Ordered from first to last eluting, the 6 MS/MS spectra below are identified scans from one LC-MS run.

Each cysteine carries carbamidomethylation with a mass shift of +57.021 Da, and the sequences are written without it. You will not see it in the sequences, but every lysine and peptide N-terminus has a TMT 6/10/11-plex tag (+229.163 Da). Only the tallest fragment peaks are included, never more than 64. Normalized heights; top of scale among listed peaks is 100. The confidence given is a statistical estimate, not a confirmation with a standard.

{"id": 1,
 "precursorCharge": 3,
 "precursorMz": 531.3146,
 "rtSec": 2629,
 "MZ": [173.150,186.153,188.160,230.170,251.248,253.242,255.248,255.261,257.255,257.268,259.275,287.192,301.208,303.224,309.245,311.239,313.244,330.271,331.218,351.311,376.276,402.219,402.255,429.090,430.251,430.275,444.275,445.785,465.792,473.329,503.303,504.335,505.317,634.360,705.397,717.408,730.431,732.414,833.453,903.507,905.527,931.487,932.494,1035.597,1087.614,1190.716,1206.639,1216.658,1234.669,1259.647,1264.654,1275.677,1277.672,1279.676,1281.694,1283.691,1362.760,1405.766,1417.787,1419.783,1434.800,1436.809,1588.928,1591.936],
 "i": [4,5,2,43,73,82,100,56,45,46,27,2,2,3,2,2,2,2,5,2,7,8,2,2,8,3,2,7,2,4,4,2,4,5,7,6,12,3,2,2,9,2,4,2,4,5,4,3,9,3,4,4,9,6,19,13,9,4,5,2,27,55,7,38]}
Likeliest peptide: GDKQAEEK
Estimated probability: 0.90
Competing matches: n/a
Assigned peaks: 230.170 = cleaved tag | 287.192 = b1 | 376.276 = y1 | 402.219 = b2 | 444.275 = b4++ | 505.317 = y2 | 634.360 = y3 | 705.397 = y4 | 833.453 = y5 | 1087.614 = b6 | 1190.716 = y6 | 1216.658 = b7 | 1591.936 = parent

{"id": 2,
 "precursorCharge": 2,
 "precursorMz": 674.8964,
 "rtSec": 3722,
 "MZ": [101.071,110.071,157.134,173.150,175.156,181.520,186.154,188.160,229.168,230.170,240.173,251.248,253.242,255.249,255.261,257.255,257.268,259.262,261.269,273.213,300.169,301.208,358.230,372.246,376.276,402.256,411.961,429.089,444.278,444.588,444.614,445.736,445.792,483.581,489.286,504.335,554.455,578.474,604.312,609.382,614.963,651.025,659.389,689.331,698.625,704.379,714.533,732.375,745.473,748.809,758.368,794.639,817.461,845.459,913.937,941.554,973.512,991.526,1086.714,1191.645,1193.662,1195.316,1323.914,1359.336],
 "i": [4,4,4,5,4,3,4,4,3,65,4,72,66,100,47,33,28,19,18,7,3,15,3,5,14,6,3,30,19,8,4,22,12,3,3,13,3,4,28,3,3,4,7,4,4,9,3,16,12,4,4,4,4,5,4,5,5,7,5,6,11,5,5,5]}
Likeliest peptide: ATSDQIQK
Estimated probability: 0.90
Competing matches: n/a
Assigned peaks: 101.071 = immonium Q | 230.170 = cleaved tag | 273.213 = a1 | 301.208 = b1 | 376.276 = y1 | 402.256 = b2 | 489.286 = b3 | 504.335 = y2 | 604.312 = b4 | 704.379 = a5 | 732.375 = b5 | 745.473 = y4 | 817.461 = a6 | 845.459 = b6 | 973.512 = b7

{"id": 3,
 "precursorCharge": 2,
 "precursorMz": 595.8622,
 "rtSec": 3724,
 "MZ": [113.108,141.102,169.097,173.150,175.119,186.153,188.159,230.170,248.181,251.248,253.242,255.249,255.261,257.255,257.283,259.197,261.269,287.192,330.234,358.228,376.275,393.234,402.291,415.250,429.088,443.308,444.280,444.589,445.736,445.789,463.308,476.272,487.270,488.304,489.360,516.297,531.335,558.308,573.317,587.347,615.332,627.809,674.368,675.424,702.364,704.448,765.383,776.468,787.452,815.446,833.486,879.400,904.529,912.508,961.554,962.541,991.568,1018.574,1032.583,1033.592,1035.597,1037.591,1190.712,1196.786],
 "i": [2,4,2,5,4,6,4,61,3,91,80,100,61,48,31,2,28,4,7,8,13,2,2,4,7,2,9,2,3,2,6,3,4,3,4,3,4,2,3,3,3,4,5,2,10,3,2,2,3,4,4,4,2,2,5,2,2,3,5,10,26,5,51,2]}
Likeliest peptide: GAGTGELK
Estimated probability: 0.90
Competing matches: n/a
Assigned peaks: 230.170 = cleaved tag | 259.197 = a1 | 287.192 = b1 | 330.234 = a2 | 358.228 = b2 | 376.275 = y1 | 415.250 = b3 | 488.304 = a4 | 489.360 = y2 | 516.297 = b4 | 573.317 = b5 | 587.347 = parent-NH3++ | 674.368 = a6 | 675.424 = y4 | 702.364 = b6 | 776.468 = y5 | 787.452 = a7 | 815.446 = b7 | 833.486 = y6 | 904.529 = y7 | 1190.712 = parent

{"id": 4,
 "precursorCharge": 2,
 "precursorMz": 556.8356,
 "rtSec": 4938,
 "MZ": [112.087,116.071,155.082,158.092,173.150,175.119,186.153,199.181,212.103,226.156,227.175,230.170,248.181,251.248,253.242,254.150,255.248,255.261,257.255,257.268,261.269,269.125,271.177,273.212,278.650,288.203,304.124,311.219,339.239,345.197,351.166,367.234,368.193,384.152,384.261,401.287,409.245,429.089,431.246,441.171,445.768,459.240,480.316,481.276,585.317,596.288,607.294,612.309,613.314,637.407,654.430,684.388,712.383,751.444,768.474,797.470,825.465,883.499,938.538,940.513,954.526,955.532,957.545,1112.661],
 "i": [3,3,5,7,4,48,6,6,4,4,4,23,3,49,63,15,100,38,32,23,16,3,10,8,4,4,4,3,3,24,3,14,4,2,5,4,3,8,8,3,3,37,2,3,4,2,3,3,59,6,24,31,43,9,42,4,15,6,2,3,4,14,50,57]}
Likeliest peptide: DNPGVLIR
Estimated probability: 0.99
Competing matches: n/a
Assigned peaks: 112.087 = immonium R-NH3 | 158.092 = y1-NH3 | 175.119 = y1 | 230.170 = cleaved tag | 254.150 = int(PGV) | 269.125 = int(NPG) | 271.177 = y2-NH3 | 288.203 = y2 | 345.197 = b1 | 367.234 = int(PGVL) | 368.193 = int(NPGV) | 384.261 = y3-NH3 | 401.287 = y3 | 431.246 = a2 | 459.240 = b2 | 480.316 = int(PGVLI) | 585.317 = a4 | 596.288 = b4-NH3 | 613.314 = b4 | 637.407 = y6-NH3 | 654.430 = y6 | 684.388 = a5 | 712.383 = b5 | 751.444 = y7-NH3 | 768.474 = y7 | 797.470 = a6 | 825.465 = b6 | 1112.661 = parent

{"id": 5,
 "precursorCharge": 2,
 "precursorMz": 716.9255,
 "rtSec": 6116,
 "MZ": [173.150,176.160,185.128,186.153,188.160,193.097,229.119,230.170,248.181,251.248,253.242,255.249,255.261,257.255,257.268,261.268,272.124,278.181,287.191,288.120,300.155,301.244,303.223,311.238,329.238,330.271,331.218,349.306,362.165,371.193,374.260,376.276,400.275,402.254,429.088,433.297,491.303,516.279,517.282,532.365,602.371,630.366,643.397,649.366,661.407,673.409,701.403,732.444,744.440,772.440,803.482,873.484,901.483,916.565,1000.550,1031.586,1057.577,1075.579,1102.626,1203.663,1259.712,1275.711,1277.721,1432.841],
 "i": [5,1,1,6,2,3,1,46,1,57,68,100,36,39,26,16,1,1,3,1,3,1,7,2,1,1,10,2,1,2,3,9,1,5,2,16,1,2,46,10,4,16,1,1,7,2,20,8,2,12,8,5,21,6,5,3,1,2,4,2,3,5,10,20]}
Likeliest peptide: TADLAAEVGK
Estimated probability: 0.99
Competing matches: n/a
Assigned peaks: 230.170 = cleaved tag | 272.124 = int(AAE) | 300.155 = int(ADL) | 303.223 = a1 | 331.218 = b1 | 371.193 = int(ADLA) | 374.260 = a2 | 376.276 = y1 | 402.254 = b2 | 433.297 = y2 | 517.282 = b3 | 532.365 = y3 | 602.371 = a4 | 630.366 = b4 | 643.397 = y4-H2O | 661.407 = y4 | 673.409 = a5 | 701.403 = b5 | 732.444 = y5 | 744.440 = a6 | 772.440 = b6 | 803.482 = y6 | 873.484 = a7 | 901.483 = b7 | 916.565 = y7 | 1000.550 = b8 | 1031.586 = y8 | 1057.577 = b9 | 1102.626 = y9 | 1432.841 = parent

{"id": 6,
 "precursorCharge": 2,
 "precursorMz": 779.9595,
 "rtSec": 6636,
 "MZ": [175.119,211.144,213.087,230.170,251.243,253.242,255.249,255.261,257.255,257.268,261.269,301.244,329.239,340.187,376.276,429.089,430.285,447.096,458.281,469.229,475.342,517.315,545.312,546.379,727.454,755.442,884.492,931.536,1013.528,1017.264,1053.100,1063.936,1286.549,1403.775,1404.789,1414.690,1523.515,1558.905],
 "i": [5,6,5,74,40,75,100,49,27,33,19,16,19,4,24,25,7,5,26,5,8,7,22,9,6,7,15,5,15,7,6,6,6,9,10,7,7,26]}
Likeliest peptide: VESPLEEAVK
Estimated probability: 0.99
Competing matches: n/a
Assigned peaks: 230.170 = cleaved tag | 301.244 = a1 | 329.239 = b1 | 340.187 = int(PLE) | 376.276 = y1 | 430.285 = a2 | 458.281 = b2 | 469.229 = int(PLEE) | 475.342 = y2 | 517.315 = a3 | 545.312 = b3 | 546.379 = y3 | 727.454 = a5 | 755.442 = b5 | 884.492 = b6 | 1013.528 = b7 | 1558.905 = parent

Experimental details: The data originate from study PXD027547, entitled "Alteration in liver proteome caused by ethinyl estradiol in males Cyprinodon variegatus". Sample source (organism): Cyprinodon variegatus. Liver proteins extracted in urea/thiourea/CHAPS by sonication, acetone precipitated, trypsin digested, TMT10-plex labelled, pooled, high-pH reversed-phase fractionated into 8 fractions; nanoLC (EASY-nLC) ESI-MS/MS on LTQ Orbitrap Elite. Sample conditions: run type: fraction series; material: liver; sex: male; TMT mix: 5 ethinyl estradiol 100 ng/L pools and 5 solvent control (DMSO) pools; time: 7 days exposure. Peptides were generated by digestion with trypsin. Instrument = LTQ Orbitrap Elite.